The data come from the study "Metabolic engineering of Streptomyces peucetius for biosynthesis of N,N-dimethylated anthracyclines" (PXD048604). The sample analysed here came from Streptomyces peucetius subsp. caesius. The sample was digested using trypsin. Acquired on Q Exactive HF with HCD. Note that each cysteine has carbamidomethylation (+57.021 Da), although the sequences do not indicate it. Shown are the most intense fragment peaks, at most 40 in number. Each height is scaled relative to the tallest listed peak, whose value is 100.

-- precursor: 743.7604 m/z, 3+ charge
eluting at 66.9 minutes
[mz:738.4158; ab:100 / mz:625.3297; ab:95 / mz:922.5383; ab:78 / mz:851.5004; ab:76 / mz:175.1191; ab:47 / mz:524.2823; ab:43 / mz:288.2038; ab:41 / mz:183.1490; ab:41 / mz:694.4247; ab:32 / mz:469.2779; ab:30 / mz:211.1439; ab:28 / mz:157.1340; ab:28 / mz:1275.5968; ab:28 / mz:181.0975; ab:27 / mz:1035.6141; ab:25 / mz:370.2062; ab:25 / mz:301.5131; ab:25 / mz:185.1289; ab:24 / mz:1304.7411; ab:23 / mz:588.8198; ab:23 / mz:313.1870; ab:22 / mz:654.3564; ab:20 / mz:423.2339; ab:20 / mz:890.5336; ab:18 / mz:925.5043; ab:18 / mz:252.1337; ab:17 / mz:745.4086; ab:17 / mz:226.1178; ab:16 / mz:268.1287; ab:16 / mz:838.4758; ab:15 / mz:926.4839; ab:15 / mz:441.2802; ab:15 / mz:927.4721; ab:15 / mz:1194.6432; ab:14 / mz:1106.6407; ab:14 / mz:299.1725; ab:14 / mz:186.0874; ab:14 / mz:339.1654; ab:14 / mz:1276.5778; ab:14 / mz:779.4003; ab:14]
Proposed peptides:
  ALQGVGGAIASPTALALITTTFR (99%)
Modified residues: none
Elemental formula: C100H169N27O30
Precursor error: +2.9 ppm
Bonds covered: 16 of 22
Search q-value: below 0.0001
From protein: MFS transporter (OGH68_27745, A0ABY6ID17)
Protein positions: 97-119
Precursor neutral mass: 2228.259 Da
Ions assigned:
ion	m/z
y6	738.42
y5	625.33
y8	922.54
y7	851.50
y1	175.12
y4	524.28
b5	469.28
a2	157.13
y9	1035.61
b4	370.21
b2	185.13
y12	1304.74
b3	313.19
b8	654.36
y3	423.23
b11	925.50
b10	838.48
a5	441.28
b14	1194.64
y10	1106.64
int LQG	299.17
int QG	186.09